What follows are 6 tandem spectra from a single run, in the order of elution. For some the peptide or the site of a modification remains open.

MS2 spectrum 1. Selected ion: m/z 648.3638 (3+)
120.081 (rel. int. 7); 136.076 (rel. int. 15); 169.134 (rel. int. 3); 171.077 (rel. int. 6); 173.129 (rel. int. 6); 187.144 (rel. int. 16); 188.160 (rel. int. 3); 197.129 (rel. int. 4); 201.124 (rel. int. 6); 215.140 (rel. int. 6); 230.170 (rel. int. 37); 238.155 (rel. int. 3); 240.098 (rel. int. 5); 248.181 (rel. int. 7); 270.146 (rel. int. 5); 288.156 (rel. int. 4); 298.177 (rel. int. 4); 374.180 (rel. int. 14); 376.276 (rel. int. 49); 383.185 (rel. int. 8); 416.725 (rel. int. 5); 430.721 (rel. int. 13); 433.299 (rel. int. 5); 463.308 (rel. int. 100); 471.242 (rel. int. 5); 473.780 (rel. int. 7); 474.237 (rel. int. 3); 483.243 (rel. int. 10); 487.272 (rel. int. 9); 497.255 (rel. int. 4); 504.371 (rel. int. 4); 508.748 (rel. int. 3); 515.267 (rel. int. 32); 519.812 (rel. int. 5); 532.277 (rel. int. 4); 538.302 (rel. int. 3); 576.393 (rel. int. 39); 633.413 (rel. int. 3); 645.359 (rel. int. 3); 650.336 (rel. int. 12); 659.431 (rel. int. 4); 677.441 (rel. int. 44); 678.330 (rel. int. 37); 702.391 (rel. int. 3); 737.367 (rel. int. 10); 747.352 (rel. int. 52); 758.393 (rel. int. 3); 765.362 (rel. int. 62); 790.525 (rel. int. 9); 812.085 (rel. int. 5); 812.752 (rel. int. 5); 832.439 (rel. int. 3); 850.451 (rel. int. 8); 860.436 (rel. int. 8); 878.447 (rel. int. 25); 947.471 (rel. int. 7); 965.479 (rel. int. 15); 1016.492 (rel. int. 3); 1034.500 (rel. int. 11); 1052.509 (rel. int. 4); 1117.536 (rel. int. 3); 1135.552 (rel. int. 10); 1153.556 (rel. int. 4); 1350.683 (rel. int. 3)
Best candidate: (tmt)-D(-h2o)STYSLSSTLTLSK(tmt) 0.40; alternatively (tmt)-DS(-h2o)TYSLSSTLTLSK(tmt) 0.35; alternatively (tmt)-DST(-h2o)YSLSSTLTLSK(tmt) 0.15
Same sequence; the site is what is uncertain.
Ion assignments for the first candidate:
120.081 (rel. int. 7) ?; 136.076 (rel. int. 15) Y immonium; 169.134 (rel. int. 3) ?; 171.077 (rel. int. 6) ?; 173.129 (rel. int. 6) internal-SL-CO; 187.144 (rel. int. 16) internal-TL-CO; 188.160 (rel. int. 3) ?; 197.129 (rel. int. 4) internal-TL-H2O; 201.124 (rel. int. 6) internal-SL; 215.140 (rel. int. 6) internal-TL; 230.170 (rel. int. 37) intact tag; 238.155 (rel. int. 3) ?; 240.098 (rel. int. 5) ?; 248.181 (rel. int. 7) ?; 270.146 (rel. int. 5) internal-SLS-H2O; 288.156 (rel. int. 4) internal-SLS; 298.177 (rel. int. 4) ?; 374.180 (rel. int. 14) ?; 376.276 (rel. int. 49) y1+; 383.185 (rel. int. 8) ?; 416.725 (rel. int. 5) ?; 430.721 (rel. int. 13) ?; 433.299 (rel. int. 5) ?; 463.308 (rel. int. 100) y2+; 471.242 (rel. int. 5) ?; 473.780 (rel. int. 7) ?; 474.237 (rel. int. 3) ?; 483.243 (rel. int. 10) ?; 487.272 (rel. int. 9) a3+; 497.255 (rel. int. 4) b3-H2O+; 504.371 (rel. int. 4) ?; 508.748 (rel. int. 3) ?; 515.267 (rel. int. 32) b3+; 519.812 (rel. int. 5) ?; 532.277 (rel. int. 4) ?; 538.302 (rel. int. 3) ?; 576.393 (rel. int. 39) y3+; 633.413 (rel. int. 3) ?; 645.359 (rel. int. 3) ?; 650.336 (rel. int. 12) a4+; 659.431 (rel. int. 4) y4-H2O+; 677.441 (rel. int. 44) y4+; 678.330 (rel. int. 37) b4+; 702.391 (rel. int. 3) ?; 737.367 (rel. int. 10) a5+; 747.352 (rel. int. 52) b5-H2O+; 758.393 (rel. int. 3) ?; 765.362 (rel. int. 62) b5+; 790.525 (rel. int. 9) y5+; 812.085 (rel. int. 5) ?; 812.752 (rel. int. 5) ?; 832.439 (rel. int. 3) ?; 850.451 (rel. int. 8) a6+; 860.436 (rel. int. 8) b6-H2O+; 878.447 (rel. int. 25) b6+; 947.471 (rel. int. 7) b7-H2O+; 965.479 (rel. int. 15) b7+; 1016.492 (rel. int. 3) ?; 1034.500 (rel. int. 11) b8-H2O+; 1052.509 (rel. int. 4) b8+; 1117.536 (rel. int. 3) ?; 1135.552 (rel. int. 10) b9-H2O+; 1153.556 (rel. int. 4) b9+; 1350.683 (rel. int. 3) ?

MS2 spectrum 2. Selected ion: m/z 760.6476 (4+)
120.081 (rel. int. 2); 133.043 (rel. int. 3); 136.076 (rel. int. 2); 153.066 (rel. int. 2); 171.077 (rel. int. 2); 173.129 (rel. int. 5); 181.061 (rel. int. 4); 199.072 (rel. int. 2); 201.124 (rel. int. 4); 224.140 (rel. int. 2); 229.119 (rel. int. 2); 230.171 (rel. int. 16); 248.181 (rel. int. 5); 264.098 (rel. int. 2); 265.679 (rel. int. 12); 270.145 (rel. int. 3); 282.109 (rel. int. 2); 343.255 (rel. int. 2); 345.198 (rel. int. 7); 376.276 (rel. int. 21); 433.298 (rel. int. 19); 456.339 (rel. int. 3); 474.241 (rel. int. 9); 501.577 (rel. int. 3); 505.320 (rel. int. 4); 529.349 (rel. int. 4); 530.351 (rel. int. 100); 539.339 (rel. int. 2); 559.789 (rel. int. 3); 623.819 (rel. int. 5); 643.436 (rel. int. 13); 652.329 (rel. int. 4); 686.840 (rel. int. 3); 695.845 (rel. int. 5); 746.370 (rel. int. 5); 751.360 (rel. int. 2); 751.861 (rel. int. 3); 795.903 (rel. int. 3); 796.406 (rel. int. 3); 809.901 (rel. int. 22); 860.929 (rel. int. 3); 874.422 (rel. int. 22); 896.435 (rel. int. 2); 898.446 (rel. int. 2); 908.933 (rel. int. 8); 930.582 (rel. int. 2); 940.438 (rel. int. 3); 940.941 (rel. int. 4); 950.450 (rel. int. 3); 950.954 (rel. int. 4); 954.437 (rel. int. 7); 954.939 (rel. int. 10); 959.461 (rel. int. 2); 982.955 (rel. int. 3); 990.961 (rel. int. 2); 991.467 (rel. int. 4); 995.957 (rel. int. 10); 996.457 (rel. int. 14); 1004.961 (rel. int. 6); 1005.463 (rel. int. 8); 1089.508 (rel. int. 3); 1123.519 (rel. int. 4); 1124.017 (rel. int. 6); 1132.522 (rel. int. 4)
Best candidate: (tmt)-DEPREVYQGSEVEC(cam)TVSSLLPGK(tmt) as its M+2 isotope 0.99
Ion assignments:
120.081 (rel. int. 2) ?; 133.043 (rel. int. 3) C(cam) immonium; 136.076 (rel. int. 2) Y immonium; 153.066 (rel. int. 2) ?; 171.077 (rel. int. 2) ?; 173.129 (rel. int. 5) internal-TV-CO; 181.061 (rel. int. 4) ?; 199.072 (rel. int. 2) ?; 201.124 (rel. int. 4) internal-TV; 224.140 (rel. int. 2) ?; 229.119 (rel. int. 2) internal-EV; 230.171 (rel. int. 16) intact tag; 248.181 (rel. int. 5) ?; 264.098 (rel. int. 2) ?; 265.679 (rel. int. 12) y3++; 270.145 (rel. int. 3) ?; 282.109 (rel. int. 2) ?; 343.255 (rel. int. 2) ?; 345.198 (rel. int. 7) b1+; 376.276 (rel. int. 21) y1+; 433.298 (rel. int. 19) y2+; 456.339 (rel. int. 3) ?; 474.241 (rel. int. 9) b2+; 501.577 (rel. int. 3) ?; 505.320 (rel. int. 4) ?; 529.349 (rel. int. 4) ?; 530.351 (rel. int. 100) y3+; 539.339 (rel. int. 2) ?; 559.789 (rel. int. 3) b7++; 623.819 (rel. int. 5) b8++; 643.436 (rel. int. 13) y4+; 652.329 (rel. int. 4) b9++; 686.840 (rel. int. 3) b10-H2O++; 695.845 (rel. int. 5) b10++; 746.370 (rel. int. 5) ?; 751.360 (rel. int. 2) b11-H2O++; 751.861 (rel. int. 3) b11-H2O++ 13C; 795.903 (rel. int. 3) ?; 796.406 (rel. int. 3) ?; 809.901 (rel. int. 22) b12++; 860.929 (rel. int. 3) ?; 874.422 (rel. int. 22) b13++; 896.435 (rel. int. 2) ?; 898.446 (rel. int. 2) ?; 908.933 (rel. int. 8) ?; 930.582 (rel. int. 2) y7+; 940.438 (rel. int. 3) ?; 940.941 (rel. int. 4) ?; 950.450 (rel. int. 3) ?; 950.954 (rel. int. 4) ?; 954.437 (rel. int. 7) b14++; 954.939 (rel. int. 10) b14++ 13C; 959.461 (rel. int. 2) ?; 982.955 (rel. int. 3) ?; 990.961 (rel. int. 2) ?; 991.467 (rel. int. 4) ?; 995.957 (rel. int. 10) b15-H2O++; 996.457 (rel. int. 14) b15-NH3++; 1004.961 (rel. int. 6) b15++; 1005.463 (rel. int. 8) b15++ 13C; 1089.508 (rel. int. 3) b17-NH3++; 1123.519 (rel. int. 4) ?; 1124.017 (rel. int. 6) ?; 1132.522 (rel. int. 4) b18-H2O++

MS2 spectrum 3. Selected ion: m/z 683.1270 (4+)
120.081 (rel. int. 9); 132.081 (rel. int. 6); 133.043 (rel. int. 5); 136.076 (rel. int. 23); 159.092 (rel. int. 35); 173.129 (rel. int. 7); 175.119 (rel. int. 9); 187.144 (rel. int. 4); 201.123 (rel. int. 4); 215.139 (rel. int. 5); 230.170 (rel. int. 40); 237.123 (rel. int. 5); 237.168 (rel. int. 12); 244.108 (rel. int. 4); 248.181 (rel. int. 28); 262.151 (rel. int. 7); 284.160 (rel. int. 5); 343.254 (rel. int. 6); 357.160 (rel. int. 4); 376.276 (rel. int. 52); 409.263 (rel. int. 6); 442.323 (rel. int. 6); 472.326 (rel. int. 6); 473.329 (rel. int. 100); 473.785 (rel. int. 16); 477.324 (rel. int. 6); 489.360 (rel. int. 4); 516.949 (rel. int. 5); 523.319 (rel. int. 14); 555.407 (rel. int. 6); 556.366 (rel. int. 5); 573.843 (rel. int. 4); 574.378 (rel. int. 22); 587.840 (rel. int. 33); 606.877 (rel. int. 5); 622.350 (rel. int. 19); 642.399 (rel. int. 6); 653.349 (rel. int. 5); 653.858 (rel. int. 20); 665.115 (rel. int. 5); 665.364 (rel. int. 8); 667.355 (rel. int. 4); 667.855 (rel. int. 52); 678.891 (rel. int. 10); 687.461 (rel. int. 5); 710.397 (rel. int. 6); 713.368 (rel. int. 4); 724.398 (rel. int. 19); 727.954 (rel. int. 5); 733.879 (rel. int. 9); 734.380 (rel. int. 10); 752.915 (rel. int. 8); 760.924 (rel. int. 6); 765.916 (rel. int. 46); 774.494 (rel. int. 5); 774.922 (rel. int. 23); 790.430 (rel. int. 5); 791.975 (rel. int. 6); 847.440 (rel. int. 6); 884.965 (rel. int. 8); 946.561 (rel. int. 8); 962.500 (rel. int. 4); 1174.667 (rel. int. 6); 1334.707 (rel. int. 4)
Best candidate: (tmt)-K(tmt)TEEVEC(cam)LTYGWSLTPK(tmt) as its M+1 isotope 0.99
Ion assignments:
120.081 (rel. int. 9) ?; 132.081 (rel. int. 6) ?; 133.043 (rel. int. 5) C(cam) immonium; 136.076 (rel. int. 23) Y immonium; 159.092 (rel. int. 35) W immonium; 173.129 (rel. int. 7) internal-SL-CO; 175.119 (rel. int. 9) ?; 187.144 (rel. int. 4) internal-LT-CO; 201.123 (rel. int. 4) internal-SL; 215.139 (rel. int. 5) internal-LT; 230.170 (rel. int. 40) intact tag; 237.123 (rel. int. 5) ?; 237.168 (rel. int. 12) y2++; 244.108 (rel. int. 4) internal-GW; 248.181 (rel. int. 28) ?; 262.151 (rel. int. 7) ?; 284.160 (rel. int. 5) ?; 343.254 (rel. int. 6) ?; 357.160 (rel. int. 4) ?; 376.276 (rel. int. 52) y1+; 409.263 (rel. int. 6) b3++; 442.323 (rel. int. 6) ?; 472.326 (rel. int. 6) ?; 473.329 (rel. int. 100) y2+; 473.785 (rel. int. 16) b4++; 477.324 (rel. int. 6) ?; 489.360 (rel. int. 4) ?; 516.949 (rel. int. 5) ?; 523.319 (rel. int. 14) b5++; 555.407 (rel. int. 6) ?; 556.366 (rel. int. 5) y3-H2O+; 573.843 (rel. int. 4) ?; 574.378 (rel. int. 22) y3+; 587.840 (rel. int. 33) b6++; 606.877 (rel. int. 5) ?; 622.350 (rel. int. 19) ?; 642.399 (rel. int. 6) ?; 653.349 (rel. int. 5) ?; 653.858 (rel. int. 20) ?; 665.115 (rel. int. 5) ?; 665.364 (rel. int. 8) ?; 667.355 (rel. int. 4) ?; 667.855 (rel. int. 52) b7++; 678.891 (rel. int. 10) ?; 687.461 (rel. int. 5) y4+; 710.397 (rel. int. 6) ?; 713.368 (rel. int. 4) ?; 724.398 (rel. int. 19) b8++; 727.954 (rel. int. 5) ?; 733.879 (rel. int. 9) ?; 734.380 (rel. int. 10) ?; 752.915 (rel. int. 8) ?; 760.924 (rel. int. 6) ?; 765.916 (rel. int. 46) b9-H2O++; 774.494 (rel. int. 5) y5+; 774.922 (rel. int. 23) b9++; 790.430 (rel. int. 5) ?; 791.975 (rel. int. 6) ?; 847.440 (rel. int. 6) b10-H2O++; 884.965 (rel. int. 8) b11++; 946.561 (rel. int. 8) b4+; 962.500 (rel. int. 4) ?; 1174.667 (rel. int. 6) b6+; 1334.707 (rel. int. 4) b7+

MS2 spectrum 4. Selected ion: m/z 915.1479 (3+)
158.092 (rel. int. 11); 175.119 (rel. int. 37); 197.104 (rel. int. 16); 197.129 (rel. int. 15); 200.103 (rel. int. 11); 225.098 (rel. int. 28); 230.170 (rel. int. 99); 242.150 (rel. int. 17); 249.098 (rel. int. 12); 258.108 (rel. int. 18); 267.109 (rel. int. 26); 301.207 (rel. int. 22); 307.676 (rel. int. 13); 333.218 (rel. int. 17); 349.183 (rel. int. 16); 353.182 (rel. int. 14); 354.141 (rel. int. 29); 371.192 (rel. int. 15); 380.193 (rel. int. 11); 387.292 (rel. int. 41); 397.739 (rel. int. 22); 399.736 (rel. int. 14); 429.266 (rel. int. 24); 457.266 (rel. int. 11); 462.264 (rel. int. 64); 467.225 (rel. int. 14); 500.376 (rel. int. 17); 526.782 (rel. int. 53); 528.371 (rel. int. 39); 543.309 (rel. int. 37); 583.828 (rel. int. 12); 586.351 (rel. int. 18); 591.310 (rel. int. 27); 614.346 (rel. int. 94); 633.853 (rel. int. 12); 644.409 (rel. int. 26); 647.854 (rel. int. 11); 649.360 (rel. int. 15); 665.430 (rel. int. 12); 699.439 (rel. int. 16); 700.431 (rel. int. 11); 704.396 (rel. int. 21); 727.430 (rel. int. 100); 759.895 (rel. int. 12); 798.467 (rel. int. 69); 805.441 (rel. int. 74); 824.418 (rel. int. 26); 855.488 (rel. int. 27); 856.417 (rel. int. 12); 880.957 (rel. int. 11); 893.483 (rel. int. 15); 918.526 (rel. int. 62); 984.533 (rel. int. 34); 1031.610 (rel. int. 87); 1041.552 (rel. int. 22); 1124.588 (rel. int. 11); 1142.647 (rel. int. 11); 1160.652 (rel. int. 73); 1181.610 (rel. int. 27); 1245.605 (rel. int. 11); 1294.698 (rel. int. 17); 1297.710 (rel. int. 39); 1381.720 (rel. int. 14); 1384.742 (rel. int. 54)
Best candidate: (tmt)-AQNAIAGEGM(ox)GISHELITLEISSR as its M+1 isotope 0.99
Ion assignments:
158.092 (rel. int. 11) y1-NH3+; 175.119 (rel. int. 37) y1+; 197.104 (rel. int. 16) internal-SH-CO; 197.129 (rel. int. 15) ?; 200.103 (rel. int. 11) ?; 225.098 (rel. int. 28) internal-SH; 230.170 (rel. int. 99) intact tag; 242.150 (rel. int. 17) internal-IAG; 249.098 (rel. int. 12) internal-HE-H2O; 258.108 (rel. int. 18) internal-AGE; 267.109 (rel. int. 26) internal-HE; 301.207 (rel. int. 22) b1+; 307.676 (rel. int. 13) ?; 333.218 (rel. int. 17) ?; 349.183 (rel. int. 16) y3+; 353.182 (rel. int. 14) ?; 354.141 (rel. int. 29) internal-SHE; 371.192 (rel. int. 15) internal-IAGE; 380.193 (rel. int. 11) internal-HEL; 387.292 (rel. int. 41) ?; 397.739 (rel. int. 22) ?; 399.736 (rel. int. 14) ?; 429.266 (rel. int. 24) b2+; 457.266 (rel. int. 11) internal-ELIT; 462.264 (rel. int. 64) y4+; 467.225 (rel. int. 14) internal-ISHE; 500.376 (rel. int. 17) ?; 526.782 (rel. int. 53) ?; 528.371 (rel. int. 39) ?; 543.309 (rel. int. 37) b3+; 583.828 (rel. int. 12) ?; 586.351 (rel. int. 18) a4+; 591.310 (rel. int. 27) y5+; 614.346 (rel. int. 94) b4+; 633.853 (rel. int. 12) ?; 644.409 (rel. int. 26) ?; 647.854 (rel. int. 11) ?; 649.360 (rel. int. 15) y11++; 665.430 (rel. int. 12) ?; 699.439 (rel. int. 16) a5+; 700.431 (rel. int. 11) ?; 704.396 (rel. int. 21) y6+; 727.430 (rel. int. 100) b5+; 759.895 (rel. int. 12) ?; 798.467 (rel. int. 69) b6+; 805.441 (rel. int. 74) y7+; 824.418 (rel. int. 26) ?; 855.488 (rel. int. 27) b7+; 856.417 (rel. int. 12) b15++; 880.957 (rel. int. 11) ?; 893.483 (rel. int. 15) precursor-CH4SO+++; 918.526 (rel. int. 62) y8+; 984.533 (rel. int. 34) b8+; 1031.610 (rel. int. 87) y9+; 1041.552 (rel. int. 22) b9+; 1124.588 (rel. int. 11) b10-CH4SO+; 1142.647 (rel. int. 11) y10-H2O+; 1160.652 (rel. int. 73) y10+; 1181.610 (rel. int. 27) b11-CH4SO+; 1245.605 (rel. int. 11) b11+; 1294.698 (rel. int. 17) b12-CH4SO+; 1297.710 (rel. int. 39) y11+; 1381.720 (rel. int. 14) b13-CH4SO+; 1384.742 (rel. int. 54) y12+

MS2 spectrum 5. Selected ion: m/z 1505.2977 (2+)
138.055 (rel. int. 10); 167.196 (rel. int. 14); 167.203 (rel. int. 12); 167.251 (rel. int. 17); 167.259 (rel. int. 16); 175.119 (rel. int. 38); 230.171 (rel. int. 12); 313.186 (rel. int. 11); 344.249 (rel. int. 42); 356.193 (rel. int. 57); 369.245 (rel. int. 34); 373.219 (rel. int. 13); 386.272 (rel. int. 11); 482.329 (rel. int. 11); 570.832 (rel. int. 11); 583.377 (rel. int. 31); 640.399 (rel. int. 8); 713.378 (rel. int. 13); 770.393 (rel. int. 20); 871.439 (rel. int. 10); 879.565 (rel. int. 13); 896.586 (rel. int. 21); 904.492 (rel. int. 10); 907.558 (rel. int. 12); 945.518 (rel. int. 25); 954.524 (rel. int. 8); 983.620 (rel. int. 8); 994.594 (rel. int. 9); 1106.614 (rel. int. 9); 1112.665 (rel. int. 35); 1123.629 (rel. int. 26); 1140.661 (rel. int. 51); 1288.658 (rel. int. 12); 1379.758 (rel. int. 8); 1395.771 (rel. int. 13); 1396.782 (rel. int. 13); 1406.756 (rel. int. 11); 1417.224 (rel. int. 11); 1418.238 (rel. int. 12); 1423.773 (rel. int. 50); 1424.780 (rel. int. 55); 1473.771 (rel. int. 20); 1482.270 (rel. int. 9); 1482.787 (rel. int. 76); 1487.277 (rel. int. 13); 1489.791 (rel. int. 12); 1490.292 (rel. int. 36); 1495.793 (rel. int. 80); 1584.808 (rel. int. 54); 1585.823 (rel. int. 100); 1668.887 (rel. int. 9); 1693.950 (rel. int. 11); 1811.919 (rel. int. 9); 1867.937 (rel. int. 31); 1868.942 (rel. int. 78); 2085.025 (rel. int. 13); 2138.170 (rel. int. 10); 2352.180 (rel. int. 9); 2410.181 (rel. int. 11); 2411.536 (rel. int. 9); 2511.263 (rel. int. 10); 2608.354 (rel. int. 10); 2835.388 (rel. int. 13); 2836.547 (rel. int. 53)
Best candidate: (tmt)-RLTGPGLSEGPEPSISVMVTGGPWPTR as its M+2 isotope 0.90
Ion assignments:
138.055 (rel. int. 10) ?; 167.196 (rel. int. 14) ?; 167.203 (rel. int. 12) ?; 167.251 (rel. int. 17) ?; 167.259 (rel. int. 16) ?; 175.119 (rel. int. 38) y1+; 230.171 (rel. int. 12) intact tag; 313.186 (rel. int. 11) ?; 344.249 (rel. int. 42) ?; 356.193 (rel. int. 57) y3-NH3+; 369.245 (rel. int. 34) ?; 373.219 (rel. int. 13) y3+; 386.272 (rel. int. 11) b1+; 482.329 (rel. int. 11) b2-NH3+; 570.832 (rel. int. 11) ?; 583.377 (rel. int. 31) b3-NH3+; 640.399 (rel. int. 8) b4-NH3+; 713.378 (rel. int. 13) y6+; 770.393 (rel. int. 20) y7+; 871.439 (rel. int. 10) y8+; 879.565 (rel. int. 13) ?; 896.586 (rel. int. 21) ?; 904.492 (rel. int. 10) b16++; 907.558 (rel. int. 12) b7-NH3+; 945.518 (rel. int. 25) b17-NH3++; 954.524 (rel. int. 8) ?; 983.620 (rel. int. 8) ?; 994.594 (rel. int. 9) b8-NH3+; 1106.614 (rel. int. 9) ?; 1112.665 (rel. int. 35) a9+; 1123.629 (rel. int. 26) b9-NH3+; 1140.661 (rel. int. 51) b9+; 1288.658 (rel. int. 12) ?; 1379.758 (rel. int. 8) ?; 1395.771 (rel. int. 13) a12+; 1396.782 (rel. int. 13) a12+ 13C; 1406.756 (rel. int. 11) b12-NH3+; 1417.224 (rel. int. 11) ?; 1418.238 (rel. int. 12) ?; 1423.773 (rel. int. 50) b12+; 1424.780 (rel. int. 55) b12+ 13C; 1473.771 (rel. int. 20) ?; 1482.270 (rel. int. 9) ?; 1482.787 (rel. int. 76) ?; 1487.277 (rel. int. 13) ?; 1489.791 (rel. int. 12) ?; 1490.292 (rel. int. 36) ?; 1495.793 (rel. int. 80) precursor-NH3++; 1584.808 (rel. int. 54) y15+; 1585.823 (rel. int. 100) y15+ 13C; 1668.887 (rel. int. 9) ?; 1693.950 (rel. int. 11) ?; 1811.919 (rel. int. 9) ?; 1867.937 (rel. int. 31) y18+; 1868.942 (rel. int. 78) y18+ 13C; 2085.025 (rel. int. 13) ?; 2138.170 (rel. int. 10) ?; 2352.180 (rel. int. 9) ?; 2410.181 (rel. int. 11) ?; 2411.536 (rel. int. 9) ?; 2511.263 (rel. int. 10) ?; 2608.354 (rel. int. 10) ?; 2835.388 (rel. int. 13) ?; 2836.547 (rel. int. 53) ?

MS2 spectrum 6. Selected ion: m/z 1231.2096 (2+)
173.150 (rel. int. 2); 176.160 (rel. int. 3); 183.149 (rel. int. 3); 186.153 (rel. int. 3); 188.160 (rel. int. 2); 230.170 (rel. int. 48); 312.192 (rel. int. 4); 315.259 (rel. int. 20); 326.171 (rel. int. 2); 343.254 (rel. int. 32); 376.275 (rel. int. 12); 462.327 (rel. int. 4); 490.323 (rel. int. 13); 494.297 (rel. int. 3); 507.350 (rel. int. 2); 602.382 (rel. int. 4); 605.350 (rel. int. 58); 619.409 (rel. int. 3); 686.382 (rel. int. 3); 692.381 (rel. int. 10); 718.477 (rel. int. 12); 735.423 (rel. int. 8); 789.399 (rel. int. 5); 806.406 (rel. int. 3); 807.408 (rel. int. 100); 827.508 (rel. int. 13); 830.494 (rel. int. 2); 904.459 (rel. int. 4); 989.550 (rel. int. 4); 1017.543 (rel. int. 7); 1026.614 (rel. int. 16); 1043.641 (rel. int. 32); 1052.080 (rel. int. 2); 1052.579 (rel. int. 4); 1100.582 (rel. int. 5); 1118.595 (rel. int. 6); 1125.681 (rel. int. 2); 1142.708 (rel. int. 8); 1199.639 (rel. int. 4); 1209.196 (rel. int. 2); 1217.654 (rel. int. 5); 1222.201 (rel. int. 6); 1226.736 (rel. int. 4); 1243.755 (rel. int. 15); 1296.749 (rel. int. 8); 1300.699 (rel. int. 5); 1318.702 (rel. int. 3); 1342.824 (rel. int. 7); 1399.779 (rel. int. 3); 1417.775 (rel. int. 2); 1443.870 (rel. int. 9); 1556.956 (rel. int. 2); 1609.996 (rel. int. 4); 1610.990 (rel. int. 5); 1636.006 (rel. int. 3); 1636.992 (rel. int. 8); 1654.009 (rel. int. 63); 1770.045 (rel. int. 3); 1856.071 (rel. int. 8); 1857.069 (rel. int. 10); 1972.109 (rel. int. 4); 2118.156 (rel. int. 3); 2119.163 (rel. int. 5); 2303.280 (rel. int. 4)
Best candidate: (tmt)-LFDSDPITVTVPVEVSRK(tmt) as its M+1 isotope 0.99
Ion assignments:
173.150 (rel. int. 2) ?; 176.160 (rel. int. 3) ?; 183.149 (rel. int. 3) ?; 186.153 (rel. int. 3) ?; 188.160 (rel. int. 2) ?; 230.170 (rel. int. 48) intact tag; 312.192 (rel. int. 4) internal-PIT; 315.259 (rel. int. 20) a1+; 326.171 (rel. int. 2) internal-DPI; 343.254 (rel. int. 32) b1+; 376.275 (rel. int. 12) y1+; 462.327 (rel. int. 4) a2+; 490.323 (rel. int. 13) b2+; 494.297 (rel. int. 3) ?; 507.350 (rel. int. 2) ?; 602.382 (rel. int. 4) y3-NH3+; 605.350 (rel. int. 58) b3+; 619.409 (rel. int. 3) y3+; 686.382 (rel. int. 3) ?; 692.381 (rel. int. 10) b4+; 718.477 (rel. int. 12) y4+; 735.423 (rel. int. 8) ?; 789.399 (rel. int. 5) b5-H2O+; 806.406 (rel. int. 3) ?; 807.408 (rel. int. 100) b5+; 827.508 (rel. int. 13) y13++; 830.494 (rel. int. 2) y5-NH3+; 904.459 (rel. int. 4) b6+; 989.550 (rel. int. 4) a7+; 1017.543 (rel. int. 7) b7+; 1026.614 (rel. int. 16) y7-NH3+; 1043.641 (rel. int. 32) y7+; 1052.080 (rel. int. 2) ?; 1052.579 (rel. int. 4) ?; 1100.582 (rel. int. 5) b8-H2O+; 1118.595 (rel. int. 6) b8+; 1125.681 (rel. int. 2) y8-NH3+; 1142.708 (rel. int. 8) y8+; 1199.639 (rel. int. 4) b9-H2O+; 1209.196 (rel. int. 2) ?; 1217.654 (rel. int. 5) b9+; 1222.201 (rel. int. 6) precursor-NH3++; 1226.736 (rel. int. 4) y9-NH3+; 1243.755 (rel. int. 15) y9+; 1296.749 (rel. int. 8) ?; 1300.699 (rel. int. 5) b10-H2O+; 1318.702 (rel. int. 3) b10+; 1342.824 (rel. int. 7) y10+; 1399.779 (rel. int. 3) ?; 1417.775 (rel. int. 2) b11+; 1443.870 (rel. int. 9) y11+; 1556.956 (rel. int. 2) y12+; 1609.996 (rel. int. 4) ?; 1610.990 (rel. int. 5) ?; 1636.006 (rel. int. 3) y13-H2O+; 1636.992 (rel. int. 8) y13-NH3+; 1654.009 (rel. int. 63) y13+; 1770.045 (rel. int. 3) ?; 1856.071 (rel. int. 8) y15+; 1857.069 (rel. int. 10) y15+ 13C; 1972.109 (rel. int. 4) ?; 2118.156 (rel. int. 3) y17+; 2119.163 (rel. int. 5) y17+ 13C; 2303.280 (rel. int. 4) ?

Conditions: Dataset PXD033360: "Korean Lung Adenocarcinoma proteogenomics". Organism: Homo sapiens. Sample details: material: lung tissue; clinical group: never-smoker lung adenocarcinoma without EGFR or ALK alteration; extract: tryptic peptides, high-pH reversed-phase fraction, global proteome; fraction: 7. Digestion enzyme: trypsin. Spectra were recorded on Q Exactive using HCD fragmentation.